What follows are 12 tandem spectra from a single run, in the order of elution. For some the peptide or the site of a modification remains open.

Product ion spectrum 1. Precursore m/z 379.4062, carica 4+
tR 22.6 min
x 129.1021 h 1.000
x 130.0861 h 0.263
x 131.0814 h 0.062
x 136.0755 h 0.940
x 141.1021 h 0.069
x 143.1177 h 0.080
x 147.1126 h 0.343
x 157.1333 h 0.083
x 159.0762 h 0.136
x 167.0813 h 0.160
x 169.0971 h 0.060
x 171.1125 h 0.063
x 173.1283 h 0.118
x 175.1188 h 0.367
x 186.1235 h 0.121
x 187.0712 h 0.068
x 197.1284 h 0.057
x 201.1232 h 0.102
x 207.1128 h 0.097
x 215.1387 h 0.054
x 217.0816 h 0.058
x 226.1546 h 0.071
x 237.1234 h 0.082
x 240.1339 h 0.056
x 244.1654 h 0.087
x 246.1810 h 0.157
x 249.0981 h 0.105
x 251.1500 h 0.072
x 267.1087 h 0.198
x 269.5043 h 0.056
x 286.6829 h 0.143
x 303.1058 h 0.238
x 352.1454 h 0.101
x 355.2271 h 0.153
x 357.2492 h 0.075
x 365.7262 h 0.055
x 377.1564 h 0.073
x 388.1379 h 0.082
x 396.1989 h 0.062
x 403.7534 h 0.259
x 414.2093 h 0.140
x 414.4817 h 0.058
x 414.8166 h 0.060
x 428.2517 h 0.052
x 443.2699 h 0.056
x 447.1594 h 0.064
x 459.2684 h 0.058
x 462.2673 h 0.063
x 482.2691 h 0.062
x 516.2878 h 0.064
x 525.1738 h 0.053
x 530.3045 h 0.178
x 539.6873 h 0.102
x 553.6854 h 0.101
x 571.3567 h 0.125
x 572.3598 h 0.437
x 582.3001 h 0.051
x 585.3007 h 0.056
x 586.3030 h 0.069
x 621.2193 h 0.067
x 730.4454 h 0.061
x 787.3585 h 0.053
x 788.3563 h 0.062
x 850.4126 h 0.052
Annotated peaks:
129.1021	y(1)-H2O
130.0861	y(1)-NH3
136.0755	Imm-Y
147.1126	y(1)
246.1810	y(2)
249.0981	b(2)-H2O
267.1087	b(2)
377.1564	b(3)-H2O
388.1379	b(6) 2+
447.1594	y(8) 2+
525.1738	b(9) 2+
553.6854	b(10) 2+
Sequence: HEQNIDC(+57.02)GGGYVK + a calcium ion in place of two protons (+37.947 Da) (site open) [very likely, 90%]

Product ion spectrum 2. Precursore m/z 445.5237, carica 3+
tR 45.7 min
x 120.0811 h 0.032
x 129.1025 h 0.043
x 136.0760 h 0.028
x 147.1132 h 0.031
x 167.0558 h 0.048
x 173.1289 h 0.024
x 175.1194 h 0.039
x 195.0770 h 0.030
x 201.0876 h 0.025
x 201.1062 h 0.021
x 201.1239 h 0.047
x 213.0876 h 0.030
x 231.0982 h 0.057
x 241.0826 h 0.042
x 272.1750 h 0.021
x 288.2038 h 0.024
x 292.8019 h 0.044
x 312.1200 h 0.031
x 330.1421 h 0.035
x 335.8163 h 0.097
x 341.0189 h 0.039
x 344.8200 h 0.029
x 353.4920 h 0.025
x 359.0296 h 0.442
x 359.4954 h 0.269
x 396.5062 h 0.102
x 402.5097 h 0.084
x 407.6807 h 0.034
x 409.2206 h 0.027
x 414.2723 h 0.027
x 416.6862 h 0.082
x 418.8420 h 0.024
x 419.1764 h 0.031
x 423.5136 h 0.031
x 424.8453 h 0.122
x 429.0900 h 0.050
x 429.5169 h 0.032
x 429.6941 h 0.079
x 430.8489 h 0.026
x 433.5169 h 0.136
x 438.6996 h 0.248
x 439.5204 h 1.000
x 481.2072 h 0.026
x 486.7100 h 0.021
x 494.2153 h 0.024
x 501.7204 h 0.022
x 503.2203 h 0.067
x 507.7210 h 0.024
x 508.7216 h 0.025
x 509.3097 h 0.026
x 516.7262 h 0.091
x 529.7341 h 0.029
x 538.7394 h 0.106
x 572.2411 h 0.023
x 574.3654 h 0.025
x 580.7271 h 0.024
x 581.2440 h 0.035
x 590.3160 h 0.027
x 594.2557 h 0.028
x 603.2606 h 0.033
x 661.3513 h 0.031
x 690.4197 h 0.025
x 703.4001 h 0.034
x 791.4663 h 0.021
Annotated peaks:
120.0811	Imm-F
175.1194	y(1)
231.0982	a(2)
241.0826	b(2)-H2O
312.1200	b(3)-H2O
335.8163	y(8) 3+
359.4954	y(9) 3+
402.5097	y(10) 3+
409.2206	y(3)
439.5204	p-H2O 3+
494.2153	y(8)-H2O 2+
503.2203	y(8) 2+
529.7341	y(9)-H2O 2+
538.7394	y(9) 2+
594.2557	y(10)-H2O 2+
603.2606	y(10) 2+
Sequence: EEAESTLQSFR, carrying a calcium ion in place of two protons (+37.947 Da) at an undetermined site [long shot, 30%]; other [likely, 70%]

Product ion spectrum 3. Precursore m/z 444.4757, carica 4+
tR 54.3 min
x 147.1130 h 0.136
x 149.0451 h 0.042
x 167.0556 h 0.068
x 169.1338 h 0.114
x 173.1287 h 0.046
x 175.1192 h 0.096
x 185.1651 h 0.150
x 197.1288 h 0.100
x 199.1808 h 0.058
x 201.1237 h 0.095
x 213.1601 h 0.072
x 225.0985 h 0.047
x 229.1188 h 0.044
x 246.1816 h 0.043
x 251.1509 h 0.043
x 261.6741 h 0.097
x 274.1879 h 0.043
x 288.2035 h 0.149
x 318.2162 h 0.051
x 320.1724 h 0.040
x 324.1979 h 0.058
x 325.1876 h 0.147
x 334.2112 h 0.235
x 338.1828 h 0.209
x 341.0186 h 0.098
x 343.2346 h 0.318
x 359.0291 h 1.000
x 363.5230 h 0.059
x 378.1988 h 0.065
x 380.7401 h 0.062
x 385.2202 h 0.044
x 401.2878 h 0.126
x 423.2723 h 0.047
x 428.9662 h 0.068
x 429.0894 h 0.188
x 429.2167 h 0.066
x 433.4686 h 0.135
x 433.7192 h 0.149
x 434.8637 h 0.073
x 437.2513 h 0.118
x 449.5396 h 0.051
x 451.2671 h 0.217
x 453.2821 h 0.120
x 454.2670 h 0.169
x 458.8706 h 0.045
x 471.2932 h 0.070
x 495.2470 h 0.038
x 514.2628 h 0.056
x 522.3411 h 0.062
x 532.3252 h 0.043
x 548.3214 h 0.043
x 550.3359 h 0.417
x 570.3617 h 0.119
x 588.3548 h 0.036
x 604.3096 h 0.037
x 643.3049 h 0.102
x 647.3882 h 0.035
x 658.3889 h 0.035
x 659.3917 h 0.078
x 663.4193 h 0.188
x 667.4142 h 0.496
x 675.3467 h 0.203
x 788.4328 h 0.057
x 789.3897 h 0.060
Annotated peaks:
175.1192	y(1)
288.2035	y(2)
378.1988	y(10) 3+
385.2202	b(3)
401.2878	y(3)
458.8706	b(12) 3+
514.2628	b(4)
604.3096	b(11) 2+
643.3049	b(5)
Sequence: LRDEEVHTGLGELLR and a calcium ion in place of two protons (+37.947 Da), position not fixed by the fragments [toss-up, 40%]; other [toss-up, 60%]

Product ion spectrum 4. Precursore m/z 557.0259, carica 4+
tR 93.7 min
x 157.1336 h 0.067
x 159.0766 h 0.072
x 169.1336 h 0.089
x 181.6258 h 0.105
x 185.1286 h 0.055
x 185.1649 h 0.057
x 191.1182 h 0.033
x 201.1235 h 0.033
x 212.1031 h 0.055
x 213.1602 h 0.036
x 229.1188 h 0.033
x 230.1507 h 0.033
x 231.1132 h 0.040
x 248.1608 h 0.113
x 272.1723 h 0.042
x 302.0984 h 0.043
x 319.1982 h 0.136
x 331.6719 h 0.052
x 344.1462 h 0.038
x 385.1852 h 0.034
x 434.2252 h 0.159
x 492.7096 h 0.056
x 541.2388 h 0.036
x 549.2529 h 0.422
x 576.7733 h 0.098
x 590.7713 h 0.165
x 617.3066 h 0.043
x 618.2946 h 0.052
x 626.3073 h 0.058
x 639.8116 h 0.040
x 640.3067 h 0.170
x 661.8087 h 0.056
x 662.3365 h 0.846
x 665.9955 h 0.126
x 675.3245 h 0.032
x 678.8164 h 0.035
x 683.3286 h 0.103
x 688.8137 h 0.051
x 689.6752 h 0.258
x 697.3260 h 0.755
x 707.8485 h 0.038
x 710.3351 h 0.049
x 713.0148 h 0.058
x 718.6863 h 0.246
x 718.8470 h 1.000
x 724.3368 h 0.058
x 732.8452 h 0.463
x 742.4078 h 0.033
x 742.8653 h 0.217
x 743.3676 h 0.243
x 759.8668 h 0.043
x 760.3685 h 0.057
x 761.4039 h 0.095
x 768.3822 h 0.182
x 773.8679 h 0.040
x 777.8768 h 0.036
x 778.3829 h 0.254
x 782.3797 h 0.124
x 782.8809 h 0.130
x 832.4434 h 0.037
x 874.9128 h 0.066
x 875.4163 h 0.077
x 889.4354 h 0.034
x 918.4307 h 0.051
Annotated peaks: nothing assigned
Sequence: not identified

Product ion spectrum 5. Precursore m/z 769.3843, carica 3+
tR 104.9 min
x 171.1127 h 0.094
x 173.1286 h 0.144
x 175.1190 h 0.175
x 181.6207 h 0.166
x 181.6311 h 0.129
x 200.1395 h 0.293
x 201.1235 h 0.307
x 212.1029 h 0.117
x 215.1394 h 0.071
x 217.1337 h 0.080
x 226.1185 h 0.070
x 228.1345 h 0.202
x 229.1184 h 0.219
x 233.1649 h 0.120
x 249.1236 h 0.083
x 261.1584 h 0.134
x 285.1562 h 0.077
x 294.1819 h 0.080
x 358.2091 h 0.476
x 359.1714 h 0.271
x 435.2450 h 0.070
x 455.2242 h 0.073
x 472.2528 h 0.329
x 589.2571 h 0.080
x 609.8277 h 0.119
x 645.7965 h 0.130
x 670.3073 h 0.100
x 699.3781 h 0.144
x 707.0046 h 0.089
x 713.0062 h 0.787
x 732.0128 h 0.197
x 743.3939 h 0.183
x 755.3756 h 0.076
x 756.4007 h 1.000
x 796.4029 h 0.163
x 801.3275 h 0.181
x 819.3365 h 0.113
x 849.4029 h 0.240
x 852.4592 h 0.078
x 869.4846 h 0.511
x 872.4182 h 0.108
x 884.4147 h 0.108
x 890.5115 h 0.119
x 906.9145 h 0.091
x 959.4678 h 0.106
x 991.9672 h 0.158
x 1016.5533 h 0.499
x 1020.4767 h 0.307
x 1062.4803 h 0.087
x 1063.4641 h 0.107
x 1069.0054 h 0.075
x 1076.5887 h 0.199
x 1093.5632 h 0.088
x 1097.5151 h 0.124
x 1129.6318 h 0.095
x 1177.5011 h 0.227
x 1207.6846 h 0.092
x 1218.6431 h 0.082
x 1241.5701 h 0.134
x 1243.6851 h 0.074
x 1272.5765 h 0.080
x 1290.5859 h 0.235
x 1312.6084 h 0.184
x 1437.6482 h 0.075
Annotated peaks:
171.1127	internal IG
200.1395	internal NL-CO
201.1235	a(2)
212.1029	internal NP
228.1345	internal NL
229.1184	b(2)
261.1584	y(2)
285.1562	internal IGN
358.2091	y(3)
359.1714	internal PFN
435.2450	y(8) 2+
455.2242	y(4)-NH3
472.2528	y(4)
699.3781	y(6)
756.4007	y(7)
801.3275	b(8)-H2O
819.3365	b(8)
852.4592	y(8)-NH3
869.4846	y(8)
1016.5533	y(9)
1063.4641	b(10)
1129.6318	y(10)
1177.5011	b(11)
1243.6851	y(11)
1272.5765	b(12)-H2O
1290.5859	b(12)
1437.6482	b(13)
Sequence: VEGS(+27.99)ESTTPFNLFIGNLNPNK [long shot, 30%]; VEGSES(+27.99)TTPFNLFIGNLNPNK [long shot, 30%]; VEGSEST(+27.99)TPFNLFIGNLNPNK [long shot, 10%]; VEGSESTT(+27.99)PFNLFIGNLNPNK [long shot, 10%]

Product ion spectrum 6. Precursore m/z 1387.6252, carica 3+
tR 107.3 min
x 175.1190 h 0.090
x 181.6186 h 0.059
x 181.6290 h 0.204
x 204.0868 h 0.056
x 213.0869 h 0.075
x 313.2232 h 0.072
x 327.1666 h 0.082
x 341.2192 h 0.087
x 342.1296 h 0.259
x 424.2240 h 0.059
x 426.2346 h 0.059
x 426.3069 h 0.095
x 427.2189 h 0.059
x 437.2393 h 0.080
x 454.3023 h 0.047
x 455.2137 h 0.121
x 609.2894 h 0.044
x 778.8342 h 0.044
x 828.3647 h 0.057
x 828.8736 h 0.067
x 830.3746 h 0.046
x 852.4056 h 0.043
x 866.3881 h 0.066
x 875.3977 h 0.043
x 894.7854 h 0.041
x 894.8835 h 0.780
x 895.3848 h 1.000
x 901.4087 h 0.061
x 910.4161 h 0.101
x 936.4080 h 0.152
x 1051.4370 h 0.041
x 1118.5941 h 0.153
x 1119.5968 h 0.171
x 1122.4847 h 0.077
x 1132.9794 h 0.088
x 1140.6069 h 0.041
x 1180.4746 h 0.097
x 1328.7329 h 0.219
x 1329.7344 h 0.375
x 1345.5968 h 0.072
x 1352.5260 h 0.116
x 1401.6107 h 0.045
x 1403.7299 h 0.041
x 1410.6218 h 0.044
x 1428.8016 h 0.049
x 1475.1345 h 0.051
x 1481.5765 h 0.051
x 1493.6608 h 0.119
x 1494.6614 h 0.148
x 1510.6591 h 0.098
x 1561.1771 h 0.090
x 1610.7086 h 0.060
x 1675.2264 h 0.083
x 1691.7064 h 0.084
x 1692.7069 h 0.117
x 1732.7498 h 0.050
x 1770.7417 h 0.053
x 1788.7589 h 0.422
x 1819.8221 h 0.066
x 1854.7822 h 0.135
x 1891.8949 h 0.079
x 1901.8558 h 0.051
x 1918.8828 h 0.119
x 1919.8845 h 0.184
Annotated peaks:
313.2232	a(4)
327.1666	internal PSAA
341.2192	b(4)
342.1296	internal PDE
426.2346	internal PSAAV
426.3069	a(5)
437.2393	internal EIPP
454.3023	b(5)
455.2137	internal PDEI
609.2894	internal PPLEGD
894.8835	y(16) 2+
895.3848	y(16) 2+ M+1
936.4080	y(8)
1051.4370	y(9)
1180.4746	y(10)
1352.5260	y(12)
1481.5765	y(13)
1493.6608	b(14)
1494.6614	b(14) M+1
1691.7064	y(15)
1692.7069	y(15) M+1
1770.7417	y(16)-H2O
1788.7589	y(16)
1819.8221	b(18)
1901.8558	y(17)
1918.8828	b(19)
1919.8845	b(19) M+1
Sequence: LGLGIDEDEVTAEEPSAAVPDEIPPLEGDEDASRMEEVD plus a sodium ion in place of a proton (+21.982 Da), site not determined [toss-up, 40%]; other [toss-up, 60%]

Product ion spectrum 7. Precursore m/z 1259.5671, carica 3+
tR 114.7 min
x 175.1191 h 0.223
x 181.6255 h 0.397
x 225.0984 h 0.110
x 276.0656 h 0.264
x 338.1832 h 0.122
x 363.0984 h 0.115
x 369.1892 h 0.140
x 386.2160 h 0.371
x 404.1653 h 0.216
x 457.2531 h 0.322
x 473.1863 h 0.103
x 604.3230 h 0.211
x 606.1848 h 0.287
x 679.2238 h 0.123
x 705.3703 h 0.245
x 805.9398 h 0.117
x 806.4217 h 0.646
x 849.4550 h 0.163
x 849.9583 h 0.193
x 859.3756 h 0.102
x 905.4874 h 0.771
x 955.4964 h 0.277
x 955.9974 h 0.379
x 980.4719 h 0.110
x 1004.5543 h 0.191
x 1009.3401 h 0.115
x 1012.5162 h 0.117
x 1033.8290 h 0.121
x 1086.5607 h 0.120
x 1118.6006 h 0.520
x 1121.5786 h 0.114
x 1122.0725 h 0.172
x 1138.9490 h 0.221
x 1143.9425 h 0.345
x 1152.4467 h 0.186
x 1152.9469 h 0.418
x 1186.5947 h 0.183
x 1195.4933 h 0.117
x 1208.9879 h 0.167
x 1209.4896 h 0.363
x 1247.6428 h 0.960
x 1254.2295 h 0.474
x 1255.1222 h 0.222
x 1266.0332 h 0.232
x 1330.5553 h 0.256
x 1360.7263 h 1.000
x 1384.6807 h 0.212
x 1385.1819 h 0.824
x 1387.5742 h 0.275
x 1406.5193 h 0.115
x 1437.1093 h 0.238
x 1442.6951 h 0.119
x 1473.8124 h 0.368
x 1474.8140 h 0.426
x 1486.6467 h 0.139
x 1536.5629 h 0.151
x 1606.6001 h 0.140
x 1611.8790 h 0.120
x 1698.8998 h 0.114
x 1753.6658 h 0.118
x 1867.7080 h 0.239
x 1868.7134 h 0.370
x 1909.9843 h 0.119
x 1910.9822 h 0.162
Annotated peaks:
175.1191	y(1)
225.0984	internal SH
276.0656	internal C(+57.02)D
338.1832	internal SHL
363.0984	internal C(+57.02)DS
369.1892	y(3)-NH3
386.2160	y(3)
404.1653	b(3)
457.2531	y(4)
604.3230	y(5)
679.2238	b(5)
705.3703	y(6)
805.9398	y(14) 2+
806.4217	y(7)
849.4550	y(15) 2+
849.9583	y(15) 2+ M+1
905.4874	y(8)
955.4964	y(17) 2+
955.9974	y(17) 2+ M+1
1004.5543	y(9)
1009.3401	b(8)
1012.5162	y(18) 2+
1118.6006	y(10)
1121.5786	y(20) 2+
1122.0725	y(20) 2+ M+1
1143.9425	b(19)-NH3 2+
1152.4467	b(19) 2+
1152.9469	b(19) 2+ M+1
1208.9879	b(20) 2+
1209.4896	b(20) 2+ M+1
1247.6428	y(11)
1360.7263	y(12)
1384.6807	y(24) 2+
1406.5193	b(11)
1473.8124	y(13)
1474.8140	y(13) M+1
1606.6001	b(13)
1753.6658	b(14)
1867.7080	b(15)
1868.7134	b(15) M+1
1909.9843	y(17)
1910.9822	y(17) M+1
Sequence: C(+39.99)FIC(+57.02)DSQDPYHEAFNPDSHLIENVVTTFAPNR [likely, 70%]; other [long shot, 30%]

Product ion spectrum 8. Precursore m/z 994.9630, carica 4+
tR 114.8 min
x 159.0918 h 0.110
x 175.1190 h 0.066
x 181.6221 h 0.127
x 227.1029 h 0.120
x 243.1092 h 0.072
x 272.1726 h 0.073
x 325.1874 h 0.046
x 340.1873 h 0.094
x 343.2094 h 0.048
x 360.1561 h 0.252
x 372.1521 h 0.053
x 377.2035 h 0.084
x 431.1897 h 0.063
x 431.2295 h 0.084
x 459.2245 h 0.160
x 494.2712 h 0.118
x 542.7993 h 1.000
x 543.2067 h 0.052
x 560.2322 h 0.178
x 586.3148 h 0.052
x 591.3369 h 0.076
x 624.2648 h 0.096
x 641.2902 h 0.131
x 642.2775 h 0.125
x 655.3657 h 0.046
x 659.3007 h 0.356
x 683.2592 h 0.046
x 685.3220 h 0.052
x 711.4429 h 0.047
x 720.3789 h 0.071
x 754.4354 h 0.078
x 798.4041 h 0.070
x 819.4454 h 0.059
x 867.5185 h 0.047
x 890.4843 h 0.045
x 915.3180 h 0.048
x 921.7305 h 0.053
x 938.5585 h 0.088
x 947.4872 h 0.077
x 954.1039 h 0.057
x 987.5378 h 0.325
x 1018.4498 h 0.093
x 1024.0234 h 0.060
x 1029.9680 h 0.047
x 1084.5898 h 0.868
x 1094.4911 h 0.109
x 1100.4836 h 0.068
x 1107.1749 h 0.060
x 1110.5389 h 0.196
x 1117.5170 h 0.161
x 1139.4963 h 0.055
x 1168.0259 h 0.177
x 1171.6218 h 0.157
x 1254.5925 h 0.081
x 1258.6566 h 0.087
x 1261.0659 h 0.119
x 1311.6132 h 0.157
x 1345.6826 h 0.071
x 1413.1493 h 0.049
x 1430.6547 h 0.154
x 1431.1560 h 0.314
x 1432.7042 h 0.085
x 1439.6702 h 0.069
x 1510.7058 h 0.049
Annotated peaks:
159.0918	Imm-W
227.1029	internal PE
243.1092	internal NQ
340.1873	internal PEL
360.1561	internal PFD
372.1521	internal NQE
377.2035	y(3)
431.1897	b(4)
459.2245	internal VPFD
494.2712	y(9) 2+
542.7993	y(10) 2+
543.2067	b(5)-NH3
560.2322	b(5)
586.3148	y(11) 2+
591.3369	y(5)
641.2902	b(6)-H2O
642.2775	b(6)-NH3
659.3007	b(6)
685.3220	internal PFDVPE
720.3789	y(6)
819.4454	y(7)
890.4843	y(8)
987.5378	y(9)
1018.4498	b(9)
1029.9680	y(20) 2+
1084.5898	y(10)
1094.4911	y(21) 2+
1100.4836	b(10)-NH3
1117.5170	b(10)
1168.0259	y(22) 2+
1171.6218	y(11)
1258.6566	y(12)
1261.0659	y(23) 2+
1345.6826	y(13)
1430.6547	y(26) 2+
1431.1560	y(26) 2+ M+1
1439.6702	b(13)-NH3
Sequence: TSNQEVPFDVPELWFEDDSSSLSSSSPPAVETITEK with a sodium ion in place of a proton (+21.982 Da); the site is not settled [very likely, 90%]

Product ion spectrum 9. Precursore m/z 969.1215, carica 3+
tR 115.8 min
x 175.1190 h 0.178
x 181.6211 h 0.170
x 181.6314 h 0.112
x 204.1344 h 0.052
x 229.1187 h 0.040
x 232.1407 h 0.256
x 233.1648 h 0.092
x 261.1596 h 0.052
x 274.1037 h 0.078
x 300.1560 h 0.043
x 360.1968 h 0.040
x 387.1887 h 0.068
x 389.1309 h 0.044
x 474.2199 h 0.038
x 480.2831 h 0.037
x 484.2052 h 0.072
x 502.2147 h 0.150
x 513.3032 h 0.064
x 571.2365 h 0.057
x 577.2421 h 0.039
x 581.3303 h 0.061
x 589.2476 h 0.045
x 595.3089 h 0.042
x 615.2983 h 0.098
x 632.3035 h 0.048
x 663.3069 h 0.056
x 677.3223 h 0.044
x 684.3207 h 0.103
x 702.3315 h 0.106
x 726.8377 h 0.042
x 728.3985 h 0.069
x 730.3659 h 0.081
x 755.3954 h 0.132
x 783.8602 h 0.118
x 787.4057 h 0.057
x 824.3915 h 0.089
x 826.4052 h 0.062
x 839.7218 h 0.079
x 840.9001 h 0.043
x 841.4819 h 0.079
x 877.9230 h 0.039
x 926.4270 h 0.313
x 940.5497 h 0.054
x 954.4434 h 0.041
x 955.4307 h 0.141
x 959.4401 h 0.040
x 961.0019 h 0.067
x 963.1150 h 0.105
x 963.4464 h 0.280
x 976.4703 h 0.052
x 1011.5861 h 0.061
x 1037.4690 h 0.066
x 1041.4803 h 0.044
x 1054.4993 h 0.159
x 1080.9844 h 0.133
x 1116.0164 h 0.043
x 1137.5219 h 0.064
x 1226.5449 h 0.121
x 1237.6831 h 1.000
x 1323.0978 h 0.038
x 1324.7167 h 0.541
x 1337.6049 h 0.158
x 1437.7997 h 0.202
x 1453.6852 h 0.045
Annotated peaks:
175.1190	y(1)
232.1407	y(2)
233.1648	a(2)
261.1596	b(2)
632.3035	b(5)
677.3223	y(7)
824.3915	y(8)
955.4307	y(9)
963.1150	p-H2O 3+
963.4464	p-NH3 3+
1037.4690	y(20) 2+
1054.4993	y(10)
1080.9844	y(21) 2+
1137.5219	y(22) 2+
1226.5449	y(12)
1323.0978	y(25) 2+
1453.6852	y(14)
Sequence: LFENQLSGPESLVNIGDVMFTGTADGR, carrying a potassium ion in place of a proton (+37.956 Da) at an undetermined site [toss-up, 40%]; other [toss-up, 60%]

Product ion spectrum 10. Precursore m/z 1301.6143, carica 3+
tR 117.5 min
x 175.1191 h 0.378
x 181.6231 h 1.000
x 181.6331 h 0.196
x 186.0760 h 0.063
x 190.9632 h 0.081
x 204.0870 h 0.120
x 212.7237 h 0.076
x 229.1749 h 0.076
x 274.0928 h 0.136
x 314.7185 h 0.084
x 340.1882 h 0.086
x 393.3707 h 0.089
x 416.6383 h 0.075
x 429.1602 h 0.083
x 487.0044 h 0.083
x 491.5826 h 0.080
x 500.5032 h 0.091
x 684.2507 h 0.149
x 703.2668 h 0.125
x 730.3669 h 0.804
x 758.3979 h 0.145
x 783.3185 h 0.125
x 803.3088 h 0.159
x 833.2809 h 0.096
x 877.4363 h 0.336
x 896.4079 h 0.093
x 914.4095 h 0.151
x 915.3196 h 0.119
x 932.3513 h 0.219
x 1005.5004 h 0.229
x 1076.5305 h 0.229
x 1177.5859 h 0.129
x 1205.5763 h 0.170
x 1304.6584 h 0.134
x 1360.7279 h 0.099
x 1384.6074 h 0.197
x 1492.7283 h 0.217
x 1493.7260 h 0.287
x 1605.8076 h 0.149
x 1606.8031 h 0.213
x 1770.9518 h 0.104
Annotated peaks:
175.1191	y(1)
340.1882	internal EPI
429.1602	internal PSED
730.3669	y(7)
803.3088	b(7)
877.4363	y(8)
915.3196	b(8)-NH3
932.3513	b(8)
1005.5004	y(9)
1076.5305	y(10)
1205.5763	y(11)
1304.6584	y(12)
1384.6074	b(12)
1492.7283	y(14)
1493.7260	y(14) M+1
1605.8076	y(15)
1606.8031	y(15) M+1
Sequence: VTEDENDEPIEIPSEDDGTVLLSTVT(+27.99)AQFPGAC(+57.02)GLR [long shot, 35%]; other [likely, 65%]

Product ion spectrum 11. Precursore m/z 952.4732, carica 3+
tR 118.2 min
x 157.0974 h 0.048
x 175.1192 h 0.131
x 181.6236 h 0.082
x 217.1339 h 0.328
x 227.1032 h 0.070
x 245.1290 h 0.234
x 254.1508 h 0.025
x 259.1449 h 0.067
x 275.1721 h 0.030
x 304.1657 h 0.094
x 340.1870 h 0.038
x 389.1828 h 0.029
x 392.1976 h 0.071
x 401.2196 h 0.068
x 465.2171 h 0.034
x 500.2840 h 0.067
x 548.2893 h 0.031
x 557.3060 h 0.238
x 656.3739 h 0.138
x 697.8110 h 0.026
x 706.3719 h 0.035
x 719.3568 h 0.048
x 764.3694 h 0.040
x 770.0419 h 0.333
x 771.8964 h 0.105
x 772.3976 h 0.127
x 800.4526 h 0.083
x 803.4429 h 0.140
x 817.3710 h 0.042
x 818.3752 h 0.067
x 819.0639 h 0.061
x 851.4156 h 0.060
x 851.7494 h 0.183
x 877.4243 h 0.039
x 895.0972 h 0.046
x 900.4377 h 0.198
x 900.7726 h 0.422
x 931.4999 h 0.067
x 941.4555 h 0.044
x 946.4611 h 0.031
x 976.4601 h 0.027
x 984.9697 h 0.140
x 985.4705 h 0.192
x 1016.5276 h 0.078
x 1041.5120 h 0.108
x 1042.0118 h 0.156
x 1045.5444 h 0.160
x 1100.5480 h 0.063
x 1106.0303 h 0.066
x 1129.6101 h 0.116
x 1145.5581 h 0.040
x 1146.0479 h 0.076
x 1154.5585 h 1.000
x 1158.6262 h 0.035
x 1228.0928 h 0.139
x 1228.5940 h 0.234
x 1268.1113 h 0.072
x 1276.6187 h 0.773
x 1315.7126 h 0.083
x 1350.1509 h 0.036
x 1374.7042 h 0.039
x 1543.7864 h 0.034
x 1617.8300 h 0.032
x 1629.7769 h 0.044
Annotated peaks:
157.0974	b(2)
175.1192	y(1)
217.1339	internal FP-CO
227.1032	internal PE
245.1290	internal FP
254.1508	internal VGP
304.1657	b(3)
340.1870	internal PEI
392.1976	internal FPF
401.2196	b(4)
500.2840	y(4)
548.2893	b(5)
557.3060	y(5)
656.3739	y(6)
803.4429	y(7)
851.4156	y(22) 3+
877.4243	y(15) 2+
900.4377	y(23) 3+
900.7726	y(23) 3+ M+1
931.4999	y(8)
941.4555	y(16) 2+
946.4611	p-H2O 3+
976.4601	y(17)-NH3 2+
984.9697	y(17) 2+
985.4705	y(17) 2+ M+1
1041.5120	y(18) 2+
1042.0118	y(18) 2+ M+1
1045.5444	y(9)
1106.0303	y(19) 2+
1145.5581	y(20)-H2O 2+
1146.0479	y(20)-NH3 2+
1154.5585	y(20) 2+
1158.6262	y(10)
1228.0928	y(21) 2+
1228.5940	y(21) 2+ M+1
1268.1113	y(22)-NH3 2+
1276.6187	y(22) 2+
1350.1509	y(23) 2+
1374.7042	y(12)
Sequence: GVFPFPEISQDELSEINQFVGPVER with a sodium ion in place of a proton (+21.982 Da); the site is not settled [very likely, 90%]

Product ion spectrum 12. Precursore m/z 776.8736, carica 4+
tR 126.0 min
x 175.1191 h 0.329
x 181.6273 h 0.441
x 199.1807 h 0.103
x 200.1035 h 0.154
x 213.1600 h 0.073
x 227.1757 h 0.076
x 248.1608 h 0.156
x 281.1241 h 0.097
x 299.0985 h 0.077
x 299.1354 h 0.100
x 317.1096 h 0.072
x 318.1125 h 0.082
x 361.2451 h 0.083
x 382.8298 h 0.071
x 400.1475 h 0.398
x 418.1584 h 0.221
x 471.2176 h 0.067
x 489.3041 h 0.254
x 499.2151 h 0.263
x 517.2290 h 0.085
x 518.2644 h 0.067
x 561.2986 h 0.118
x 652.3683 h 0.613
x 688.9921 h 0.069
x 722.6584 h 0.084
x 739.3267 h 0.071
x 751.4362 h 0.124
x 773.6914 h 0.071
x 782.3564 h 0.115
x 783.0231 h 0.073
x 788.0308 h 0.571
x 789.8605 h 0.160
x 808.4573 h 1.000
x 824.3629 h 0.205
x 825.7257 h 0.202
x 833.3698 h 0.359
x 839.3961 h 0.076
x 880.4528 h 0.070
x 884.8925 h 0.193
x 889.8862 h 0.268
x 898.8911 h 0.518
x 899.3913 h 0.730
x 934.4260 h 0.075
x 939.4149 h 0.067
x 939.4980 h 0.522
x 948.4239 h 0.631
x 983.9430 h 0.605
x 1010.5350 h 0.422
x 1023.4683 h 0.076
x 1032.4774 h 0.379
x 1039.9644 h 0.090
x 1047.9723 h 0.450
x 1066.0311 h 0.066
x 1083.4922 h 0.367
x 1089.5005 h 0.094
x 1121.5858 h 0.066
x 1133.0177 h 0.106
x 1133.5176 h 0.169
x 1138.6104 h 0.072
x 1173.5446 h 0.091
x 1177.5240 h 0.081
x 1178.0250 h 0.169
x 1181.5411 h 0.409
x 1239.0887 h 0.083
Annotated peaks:
199.1807	internal LL-CO
200.1035	internal AQ
213.1600	internal VL
227.1757	internal LL
248.1608	y(2)
281.1241	internal PSN-H2O
299.0985	b(3)-H2O
299.1354	internal PSN
317.1096	b(3)
361.2451	y(3)
400.1475	b(4)-H2O
418.1584	b(4)
489.3041	y(5)
499.2151	b(5)-H2O
517.2290	b(5)
652.3683	y(6)
751.4362	y(7)
808.4573	y(8)
939.4980	y(9)
983.9430	y(19) 2+
1010.5350	y(10)
1023.4683	y(20)-H2O 2+
1032.4774	y(20) 2+
1089.5005	y(21) 2+
1133.0177	y(22) 2+
1133.5176	y(22) 2+ M+1
1181.5411	y(23) 2+
Sequence: DSNTVLLPSNPSDVTSMVAQAMGVYGALTK, carrying a calcium ion in place of two protons (+37.947 Da) at an undetermined site [very likely, 90%]

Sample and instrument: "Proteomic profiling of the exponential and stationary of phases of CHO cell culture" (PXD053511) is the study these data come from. The biological material was derived from Cricetulus griseus. The protease used was trypsin. MS instrument: Orbitrap Eclipse | fragmentation: HCD.